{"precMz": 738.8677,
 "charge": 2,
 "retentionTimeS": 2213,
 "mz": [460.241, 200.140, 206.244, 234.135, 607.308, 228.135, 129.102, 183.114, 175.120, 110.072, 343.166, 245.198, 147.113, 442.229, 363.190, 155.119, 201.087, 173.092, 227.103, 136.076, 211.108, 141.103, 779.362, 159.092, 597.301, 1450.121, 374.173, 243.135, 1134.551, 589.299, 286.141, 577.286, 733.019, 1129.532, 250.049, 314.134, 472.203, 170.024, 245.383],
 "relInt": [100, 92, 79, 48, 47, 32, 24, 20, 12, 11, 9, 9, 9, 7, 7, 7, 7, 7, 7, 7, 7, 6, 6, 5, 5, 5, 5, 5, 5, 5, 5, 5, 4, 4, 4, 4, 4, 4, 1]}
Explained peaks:
147.113	y1+ +K
363.190	y3+ +ES
460.241	y4+ +P
607.308	y5+ +F
1134.551	y10+
228.135	b2+ +NL
343.166	b3+ +D
472.203	b4+ +E
129.102	y1-H2O+
442.229	y4-H2O+
589.299	y5-H2O+
211.108	b2-NH3+
200.140	a2+
227.103	internal-PE
286.141	internal-DGL
314.134	internal-PES
374.173	internal-FPE
Candidates, best first:
#1 NLDEDGLIFPESK	99%
Modified residues: none
Chemical formula: C65H101N15O24
Theoretical neutral mass: 1475.7144 Da
Mass error: +4.4 ppm
Matched intensity: 59%
Bond coverage: 7 of 12
Organism: Pyrococcus furiosus
Measured neutral mass: 1475.721 Da

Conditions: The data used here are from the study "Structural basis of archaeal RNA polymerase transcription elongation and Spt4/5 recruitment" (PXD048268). Taxon: Pyrococcus furiosus. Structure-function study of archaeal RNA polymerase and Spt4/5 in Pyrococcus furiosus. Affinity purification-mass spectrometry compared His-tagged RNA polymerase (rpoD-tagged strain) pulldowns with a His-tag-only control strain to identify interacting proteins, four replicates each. His-tag pulldown on MagneHis beads from lysed cells, acetone precipitation, SDS-PAGE with 23 gel slices, in-gel trypsin digestion, C18 nanoLC, Q Exactive HF DDA Top30; Mascot-merged results per lane. Sample conditions: material: His-tag affinity eluate from cell lysate; genotype: His-tagged rpoD (RNA polymerase subunit D); treatment: pulldown bait: His-tagged RNA polymerase; time: 12 hours growth; medium: half-strength SME with yeast extract, peptone, pyruvate; setting: 95 °C, anaerobic. Digestion enzyme: trypsin. What were the spectra measured on? Q Exactive HF.